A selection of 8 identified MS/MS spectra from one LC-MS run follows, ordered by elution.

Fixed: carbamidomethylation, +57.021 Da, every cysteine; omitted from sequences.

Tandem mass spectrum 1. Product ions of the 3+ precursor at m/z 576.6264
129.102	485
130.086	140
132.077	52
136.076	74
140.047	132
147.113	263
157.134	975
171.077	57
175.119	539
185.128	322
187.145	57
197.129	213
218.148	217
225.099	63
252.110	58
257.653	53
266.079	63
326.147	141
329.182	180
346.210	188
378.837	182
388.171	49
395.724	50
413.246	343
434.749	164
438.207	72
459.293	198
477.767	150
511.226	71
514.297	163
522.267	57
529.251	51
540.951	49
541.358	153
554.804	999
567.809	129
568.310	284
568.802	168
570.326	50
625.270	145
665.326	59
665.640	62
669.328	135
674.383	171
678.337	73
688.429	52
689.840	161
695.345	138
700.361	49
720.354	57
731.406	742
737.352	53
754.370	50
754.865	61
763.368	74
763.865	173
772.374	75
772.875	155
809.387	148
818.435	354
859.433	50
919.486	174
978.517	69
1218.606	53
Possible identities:
1) ALSTHNANTSGSQLQAK | 99%
Calculated monoisotopic mass: 1726.8598 Da
Precursor error: -1.4 ppm
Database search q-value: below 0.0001
Species: Nematostella vectensis
Assignments:
129.102	485	y1-H2O
130.086	140	y1-NH3
132.077	52	unknown
136.076	74	unknown
140.047	132	unknown
147.113	263	y1
157.134	975	a2
171.077	57	unknown
175.119	539	unknown
185.128	322	b2
187.145	57	unknown
197.129	213	unknown
218.148	217	y2
225.099	63	unknown
252.110	58	internal-HN
257.653	53	unknown
266.079	63	unknown
326.147	141	internal-STH
329.182	180	y3-NH3
346.210	188	y3
378.837	182	unknown
388.171	49	unknown
395.724	50	unknown
413.246	343	unknown
434.749	164	unknown
438.207	72	unknown
459.293	198	y4
477.767	150	unknown
511.226	71	unknown
514.297	163	unknown
522.267	57	unknown
529.251	51	unknown
540.951	49	unknown
541.358	153	unknown
554.804	999	unknown
567.809	129	unknown
568.310	284	unknown
568.802	168	unknown
570.326	50	y5-NH3
625.270	145	unknown
665.326	59	unknown
665.640	62	unknown
669.328	135	y13-H2O²⁺
674.383	171	y6
678.337	73	y13²⁺
688.429	52	unknown
689.840	161	unknown
695.345	138	b7
700.361	49	unknown
720.354	57	y14-NH3²⁺
731.406	742	y7
737.352	53	unknown
754.370	50	unknown
754.865	61	unknown
763.368	74	y15-H2O²⁺
763.865	173	y15-NH3²⁺
772.374	75	y15²⁺
772.875	155	unknown
809.387	148	b8
818.435	354	y8
859.433	50	unknown
919.486	174	y9
978.517	69	unknown
1218.606	53	y12

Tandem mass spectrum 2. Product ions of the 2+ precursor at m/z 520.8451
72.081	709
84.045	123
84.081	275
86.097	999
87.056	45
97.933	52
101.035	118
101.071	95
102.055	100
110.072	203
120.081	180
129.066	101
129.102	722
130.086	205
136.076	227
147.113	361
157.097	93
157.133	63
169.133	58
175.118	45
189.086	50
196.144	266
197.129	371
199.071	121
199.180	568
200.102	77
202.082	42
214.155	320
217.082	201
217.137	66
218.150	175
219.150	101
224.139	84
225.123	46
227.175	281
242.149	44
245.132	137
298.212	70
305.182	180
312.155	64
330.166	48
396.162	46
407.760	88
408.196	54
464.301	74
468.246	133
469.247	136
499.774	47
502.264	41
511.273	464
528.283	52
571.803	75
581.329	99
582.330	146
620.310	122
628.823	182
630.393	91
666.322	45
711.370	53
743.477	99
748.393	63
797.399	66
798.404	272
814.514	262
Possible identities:
1) LLAIQNIKK | 99%
Calculated monoisotopic mass: 1039.6754 Da
Precursor error: +0.3 ppm
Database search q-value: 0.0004
Species: Nematostella vectensis
Assignments:
72.081	709	unknown
84.045	123	Q-NH3 immonium
84.081	275	K-NH3 immonium
86.097	999	L/I immonium
87.056	45	N immonium
97.933	52	unknown
101.035	118	unknown
101.071	95	Q immonium
102.055	100	unknown
110.072	203	unknown
120.081	180	unknown
129.066	101	unknown
129.102	722	y1-H2O
130.086	205	y1-NH3
136.076	227	unknown
147.113	361	y1
157.097	93	unknown
157.133	63	unknown
169.133	58	unknown
175.118	45	unknown
189.086	50	unknown
196.144	266	unknown
197.129	371	unknown
199.071	121	unknown
199.180	568	a2
200.102	77	unknown
202.082	42	unknown
214.155	320	unknown
217.082	201	unknown
217.137	66	unknown
218.150	175	unknown
219.150	101	unknown
224.139	84	unknown
225.123	46	unknown
227.175	281	b2
242.149	44	unknown
245.132	137	unknown
298.212	70	b3
305.182	180	unknown
312.155	64	unknown
330.166	48	unknown
396.162	46	unknown
407.760	88	y7²⁺
408.196	54	unknown
464.301	74	y8²⁺
468.246	133	unknown
469.247	136	unknown
499.774	47	unknown
502.264	41	unknown
511.273	464	unknown
528.283	52	unknown
571.803	75	unknown
581.329	99	unknown
582.330	146	unknown
620.310	122	unknown
628.823	182	unknown
630.393	91	y5
666.322	45	unknown
711.370	53	unknown
743.477	99	y6
748.393	63	unknown
797.399	66	unknown
798.404	272	unknown
814.514	262	y7

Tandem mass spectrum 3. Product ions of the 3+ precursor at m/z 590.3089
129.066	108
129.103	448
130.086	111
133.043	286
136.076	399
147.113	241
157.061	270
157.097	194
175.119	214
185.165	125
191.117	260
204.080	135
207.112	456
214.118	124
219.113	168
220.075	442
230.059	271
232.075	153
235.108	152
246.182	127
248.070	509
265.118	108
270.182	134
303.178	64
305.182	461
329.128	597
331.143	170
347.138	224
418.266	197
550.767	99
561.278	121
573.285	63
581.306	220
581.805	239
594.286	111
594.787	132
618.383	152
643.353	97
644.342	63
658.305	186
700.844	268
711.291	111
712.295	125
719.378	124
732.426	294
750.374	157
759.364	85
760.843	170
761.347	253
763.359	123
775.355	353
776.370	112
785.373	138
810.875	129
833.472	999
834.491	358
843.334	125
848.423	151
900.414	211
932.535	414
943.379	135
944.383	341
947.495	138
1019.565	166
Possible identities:
1) GVIVNVSSIHGTEGQSGK | 90%
Calculated monoisotopic mass: 1767.9115 Da
Precursor error: -3.8 ppm
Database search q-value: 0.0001
Species: Nematostella vectensis
Assignments:
129.066	108	unknown
129.103	448	a2
130.086	111	y1-NH3
133.043	286	unknown
136.076	399	unknown
147.113	241	y1
157.061	270	unknown
157.097	194	b2
175.119	214	unknown
185.165	125	unknown
191.117	260	unknown
204.080	135	unknown
207.112	456	unknown
214.118	124	unknown
219.113	168	unknown
220.075	442	unknown
230.059	271	unknown
232.075	153	unknown
235.108	152	unknown
246.182	127	unknown
248.070	509	unknown
265.118	108	unknown
270.182	134	b3
303.178	64	unknown
305.182	461	unknown
329.128	597	unknown
331.143	170	unknown
347.138	224	unknown
418.266	197	unknown
550.767	99	y11²⁺
561.278	121	unknown
573.285	63	unknown
581.306	220	unknown
581.805	239	unknown
594.286	111	y12²⁺
594.787	132	y12²⁺ 13C
618.383	152	unknown
643.353	97	unknown
644.342	63	unknown
658.305	186	unknown
700.844	268	y14²⁺
711.291	111	unknown
712.295	125	unknown
719.378	124	unknown
732.426	294	unknown
750.374	157	y15²⁺
759.364	85	unknown
760.843	170	unknown
761.347	253	unknown
763.359	123	y8
775.355	353	unknown
776.370	112	unknown
785.373	138	unknown
810.875	129	unknown
833.472	999	unknown
834.491	358	unknown
843.334	125	unknown
848.423	151	unknown
900.414	211	y9
932.535	414	unknown
943.379	135	unknown
944.383	341	unknown
947.495	138	unknown
1019.565	166	unknown

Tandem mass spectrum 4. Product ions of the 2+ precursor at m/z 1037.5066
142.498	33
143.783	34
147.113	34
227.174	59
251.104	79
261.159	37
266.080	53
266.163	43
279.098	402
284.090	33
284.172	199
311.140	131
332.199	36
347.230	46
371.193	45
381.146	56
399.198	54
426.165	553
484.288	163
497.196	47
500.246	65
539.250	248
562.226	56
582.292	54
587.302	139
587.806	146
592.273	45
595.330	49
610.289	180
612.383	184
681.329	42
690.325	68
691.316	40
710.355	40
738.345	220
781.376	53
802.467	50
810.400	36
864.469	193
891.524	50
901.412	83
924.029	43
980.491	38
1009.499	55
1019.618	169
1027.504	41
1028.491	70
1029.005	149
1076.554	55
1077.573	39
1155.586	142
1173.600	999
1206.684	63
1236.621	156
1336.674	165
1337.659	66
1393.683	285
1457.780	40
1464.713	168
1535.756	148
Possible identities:
1) DYFLAAGYPPDHDKHTVK | 99%
Calculated monoisotopic mass: 2072.9956 Da
Precursor error: +1.5 ppm
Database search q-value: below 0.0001
Assignments:
142.498	33	unknown
143.783	34	unknown
147.113	34	y1
227.174	59	unknown
251.104	79	a2
261.159	37	internal-FL
266.080	53	unknown
266.163	43	internal-KH
279.098	402	b2
284.090	33	unknown
284.172	199	unknown
311.140	131	internal-YF
332.199	36	internal-FLA
347.230	46	y3
371.193	45	unknown
381.146	56	unknown
399.198	54	unknown
426.165	553	b3
484.288	163	y4
497.196	47	unknown
500.246	65	unknown
539.250	248	b4
562.226	56	internal-PPDHD
582.292	54	a5
587.302	139	y10²⁺
587.806	146	y10²⁺ 13C
592.273	45	b5-H2O
595.330	49	unknown
610.289	180	b5
612.383	184	y5
681.329	42	b6
690.325	68	internal-PPDHDK
691.316	40	unknown
710.355	40	a7
738.345	220	b7
781.376	53	unknown
802.467	50	unknown
810.400	36	unknown
864.469	193	y7
891.524	50	unknown
901.412	83	b8
924.029	43	unknown
980.491	38	unknown
1009.499	55	unknown
1019.618	169	unknown
1027.504	41	unknown
1028.491	70	p-H2O²⁺
1029.005	149	p-NH3²⁺
1076.554	55	y9
1077.573	39	unknown
1155.586	142	y10-H2O
1173.600	999	y10
1206.684	63	unknown
1236.621	156	unknown
1336.674	165	y11
1337.659	66	unknown
1393.683	285	y12
1457.780	40	unknown
1464.713	168	y13
1535.756	148	y14

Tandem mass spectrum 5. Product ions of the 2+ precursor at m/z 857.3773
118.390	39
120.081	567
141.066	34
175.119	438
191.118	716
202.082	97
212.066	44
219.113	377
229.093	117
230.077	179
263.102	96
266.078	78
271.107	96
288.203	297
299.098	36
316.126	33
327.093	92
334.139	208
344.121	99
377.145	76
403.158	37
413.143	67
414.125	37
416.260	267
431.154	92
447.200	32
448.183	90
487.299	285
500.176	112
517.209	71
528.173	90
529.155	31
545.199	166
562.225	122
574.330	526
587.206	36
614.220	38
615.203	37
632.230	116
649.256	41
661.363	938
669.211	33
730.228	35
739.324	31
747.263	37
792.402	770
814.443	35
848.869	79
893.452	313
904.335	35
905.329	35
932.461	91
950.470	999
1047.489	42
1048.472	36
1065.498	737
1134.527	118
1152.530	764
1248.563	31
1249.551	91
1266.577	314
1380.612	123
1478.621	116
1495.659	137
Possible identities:
1) AFDNNSDGTMSSAQLR | 99%
Calculated monoisotopic mass: 1712.7424 Da
Precursor error: -1.4 ppm
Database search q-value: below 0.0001
Species: Nematostella vectensis
Assignments:
118.390	39	unknown
120.081	567	F immonium
141.066	34	unknown
175.119	438	y1
191.118	716	a2
202.082	97	internal-NS
212.066	44	unknown
219.113	377	b2
229.093	117	internal-NN
230.077	179	internal-DN
263.102	96	internal-FD
266.078	78	unknown
271.107	96	unknown
288.203	297	y2
299.098	36	unknown
316.126	33	b3-H2O
327.093	92	unknown
334.139	208	b3
344.121	99	internal-DNN
377.145	76	internal-FDN
403.158	37	unknown
413.143	67	unknown
414.125	37	unknown
416.260	267	y3
431.154	92	b4-NH3
447.200	32	unknown
448.183	90	b4
487.299	285	y4
500.176	112	unknown
517.209	71	unknown
528.173	90	unknown
529.155	31	unknown
545.199	166	b5-NH3
562.225	122	b5
574.330	526	y5
587.206	36	unknown
614.220	38	unknown
615.203	37	unknown
632.230	116	b6-NH3
649.256	41	b6
661.363	938	y6
669.211	33	unknown
730.228	35	unknown
739.324	31	y14-H2O²⁺
747.263	37	b7-NH3
792.402	770	y7
814.443	35	unknown
848.869	79	p-NH3²⁺
893.452	313	y8
904.335	35	b9-H2O
905.329	35	b9-NH3
932.461	91	y9-H2O
950.470	999	y9
1047.489	42	y10-H2O
1048.472	36	y10-NH3
1065.498	737	y10
1134.527	118	y11-H2O
1152.530	764	y11
1248.563	31	y12-H2O
1249.551	91	y12-NH3
1266.577	314	y12
1380.612	123	y13
1478.621	116	y14-NH3
1495.659	137	unknown

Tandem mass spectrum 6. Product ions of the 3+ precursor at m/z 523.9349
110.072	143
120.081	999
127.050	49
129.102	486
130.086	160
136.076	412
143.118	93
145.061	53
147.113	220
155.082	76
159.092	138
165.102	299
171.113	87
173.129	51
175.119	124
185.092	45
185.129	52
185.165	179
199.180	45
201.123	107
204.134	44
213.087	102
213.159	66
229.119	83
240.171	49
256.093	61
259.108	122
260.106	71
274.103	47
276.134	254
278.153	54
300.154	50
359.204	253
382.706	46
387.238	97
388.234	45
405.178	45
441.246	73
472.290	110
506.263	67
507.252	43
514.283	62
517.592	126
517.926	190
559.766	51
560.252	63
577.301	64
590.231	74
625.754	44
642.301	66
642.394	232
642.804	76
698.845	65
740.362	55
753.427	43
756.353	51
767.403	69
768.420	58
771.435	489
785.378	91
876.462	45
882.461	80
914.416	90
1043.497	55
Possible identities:
1) GSEVLAVEGDLSHEK | 90%
Calculated monoisotopic mass: 1568.7682 Da
Precursor error: +9.3 ppm
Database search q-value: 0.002
Species: Nematostella vectensis
Assignments:
110.072	143	H immonium
120.081	999	unknown
127.050	49	b2-H2O
129.102	486	y1-H2O
130.086	160	y1-NH3
136.076	412	unknown
143.118	93	unknown
145.061	53	b2
147.113	220	y1
155.082	76	unknown
159.092	138	unknown
165.102	299	unknown
171.113	87	unknown
173.129	51	unknown
175.119	124	unknown
185.092	45	unknown
185.129	52	unknown
185.165	179	unknown
199.180	45	unknown
201.123	107	unknown
204.134	44	unknown
213.087	102	unknown
213.159	66	unknown
229.119	83	unknown
240.171	49	unknown
256.093	61	b3-H2O
259.108	122	unknown
260.106	71	unknown
274.103	47	b3
276.134	254	unknown
278.153	54	unknown
300.154	50	unknown
359.204	253	unknown
382.706	46	unknown
387.238	97	unknown
388.234	45	unknown
405.178	45	unknown
441.246	73	unknown
472.290	110	unknown
506.263	67	unknown
507.252	43	y9²⁺
514.283	62	unknown
517.592	126	unknown
517.926	190	p-H2O³⁺
559.766	51	unknown
560.252	63	unknown
577.301	64	unknown
590.231	74	unknown
625.754	44	unknown
642.301	66	unknown
642.394	232	unknown
642.804	76	unknown
698.845	65	unknown
740.362	55	unknown
753.427	43	unknown
756.353	51	unknown
767.403	69	unknown
768.420	58	unknown
771.435	489	unknown
785.378	91	y7
876.462	45	unknown
882.461	80	unknown
914.416	90	y8
1043.497	55	unknown

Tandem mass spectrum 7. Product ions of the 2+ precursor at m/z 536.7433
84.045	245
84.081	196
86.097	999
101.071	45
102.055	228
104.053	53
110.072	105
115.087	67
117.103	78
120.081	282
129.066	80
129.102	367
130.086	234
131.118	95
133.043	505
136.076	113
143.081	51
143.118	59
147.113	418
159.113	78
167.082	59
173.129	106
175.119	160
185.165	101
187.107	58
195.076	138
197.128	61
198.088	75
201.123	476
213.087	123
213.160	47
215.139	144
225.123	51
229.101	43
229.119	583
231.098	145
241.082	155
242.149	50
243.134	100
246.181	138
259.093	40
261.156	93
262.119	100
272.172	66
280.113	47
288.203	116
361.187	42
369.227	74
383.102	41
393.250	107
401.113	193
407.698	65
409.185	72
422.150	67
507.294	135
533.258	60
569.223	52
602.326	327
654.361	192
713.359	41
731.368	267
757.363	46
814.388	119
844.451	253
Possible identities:
1) EECFNFVK | 99%
Calculated monoisotopic mass: 1071.4695 Da
Precursor error: +2.3 ppm
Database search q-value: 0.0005
Species: Nematostella vectensis
Assignments:
84.045	245	E-H2O immonium
84.081	196	K-NH3 immonium
86.097	999	unknown
101.071	45	unknown
102.055	228	a1
104.053	53	unknown
110.072	105	unknown
115.087	67	unknown
117.103	78	unknown
120.081	282	F immonium
129.066	80	unknown
129.102	367	y1-H2O
130.086	234	y1-NH3
131.118	95	unknown
133.043	505	C(cam) immonium
136.076	113	unknown
143.081	51	unknown
143.118	59	unknown
147.113	418	y1
159.113	78	unknown
167.082	59	unknown
173.129	106	unknown
175.119	160	unknown
185.165	101	unknown
187.107	58	unknown
195.076	138	unknown
197.128	61	unknown
198.088	75	unknown
201.123	476	unknown
213.087	123	unknown
213.160	47	unknown
215.139	144	unknown
225.123	51	unknown
229.101	43	unknown
229.119	583	unknown
231.098	145	a2
241.082	155	b2-H2O
242.149	50	unknown
243.134	100	unknown
246.181	138	y2
259.093	40	b2
261.156	93	unknown
262.119	100	unknown
272.172	66	unknown
280.113	47	unknown
288.203	116	unknown
361.187	42	internal-NFV
369.227	74	unknown
383.102	41	unknown
393.250	107	y3
401.113	193	b3-H2O
407.698	65	y6²⁺
409.185	72	internal-FNF
422.150	67	internal-CFN
507.294	135	y4
533.258	60	unknown
569.223	52	unknown
602.326	327	unknown
654.361	192	y5
713.359	41	unknown
731.368	267	unknown
757.363	46	unknown
814.388	119	y6
844.451	253	unknown

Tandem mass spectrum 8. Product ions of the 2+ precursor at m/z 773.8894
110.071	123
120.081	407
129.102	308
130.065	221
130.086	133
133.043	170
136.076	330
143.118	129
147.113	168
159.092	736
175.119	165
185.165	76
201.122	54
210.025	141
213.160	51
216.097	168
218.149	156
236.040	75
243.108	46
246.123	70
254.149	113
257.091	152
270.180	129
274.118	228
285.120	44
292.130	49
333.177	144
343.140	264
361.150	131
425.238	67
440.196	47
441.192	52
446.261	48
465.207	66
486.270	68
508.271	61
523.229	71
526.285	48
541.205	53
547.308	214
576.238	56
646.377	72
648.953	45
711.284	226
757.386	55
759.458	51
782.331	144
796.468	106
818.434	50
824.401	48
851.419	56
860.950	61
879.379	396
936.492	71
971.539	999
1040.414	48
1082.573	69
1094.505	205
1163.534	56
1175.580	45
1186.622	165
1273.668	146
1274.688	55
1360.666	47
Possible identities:
1) WSSSQPDIVTIDAK | 99%
Calculated monoisotopic mass: 1545.7675 Da
Precursor error: -2.1 ppm
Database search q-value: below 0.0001
Species: Nematostella vectensis
Assignments:
110.071	123	unknown
120.081	407	unknown
129.102	308	y1-H2O
130.065	221	unknown
130.086	133	y1-NH3
133.043	170	unknown
136.076	330	unknown
143.118	129	unknown
147.113	168	y1
159.092	736	W immonium
175.119	165	unknown
185.165	76	internal-IV-CO
201.122	54	y2-NH3
210.025	141	unknown
213.160	51	internal-IV
216.097	168	internal-SQ
218.149	156	y2
236.040	75	unknown
243.108	46	unknown
246.123	70	a2
254.149	113	unknown
257.091	152	unknown
270.180	129	unknown
274.118	228	b2
285.120	44	unknown
292.130	49	unknown
333.177	144	y3
343.140	264	b3-H2O
361.150	131	b3
425.238	67	internal-PDIV
440.196	47	unknown
441.192	52	unknown
446.261	48	y4
465.207	66	unknown
486.270	68	y9²⁺
508.271	61	unknown
523.229	71	unknown
526.285	48	internal-PDIVT
541.205	53	unknown
547.308	214	y5
576.238	56	b5
646.377	72	y6
648.953	45	unknown
711.284	226	unknown
757.386	55	unknown
759.458	51	y7
782.331	144	unknown
796.468	106	unknown
818.434	50	unknown
824.401	48	unknown
851.419	56	unknown
860.950	61	unknown
879.379	396	unknown
936.492	71	unknown
971.539	999	y9
1040.414	48	unknown
1082.573	69	y10-NH3
1094.505	205	unknown
1163.534	56	unknown
1175.580	45	unknown
1186.622	165	y11
1273.668	146	y12
1274.688	55	unknown
1360.666	47	unknown

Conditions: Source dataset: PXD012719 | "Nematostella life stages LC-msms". Material from Nematostella vectensis was analysed. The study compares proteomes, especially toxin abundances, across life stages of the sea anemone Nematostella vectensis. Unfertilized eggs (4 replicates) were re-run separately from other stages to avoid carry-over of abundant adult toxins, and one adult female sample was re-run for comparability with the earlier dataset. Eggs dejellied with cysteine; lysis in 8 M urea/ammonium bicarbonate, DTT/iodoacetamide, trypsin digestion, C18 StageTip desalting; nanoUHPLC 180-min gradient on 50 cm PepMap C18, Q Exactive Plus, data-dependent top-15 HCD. The enzyme used for digestion was trypsin. Fragmentation used: HCD.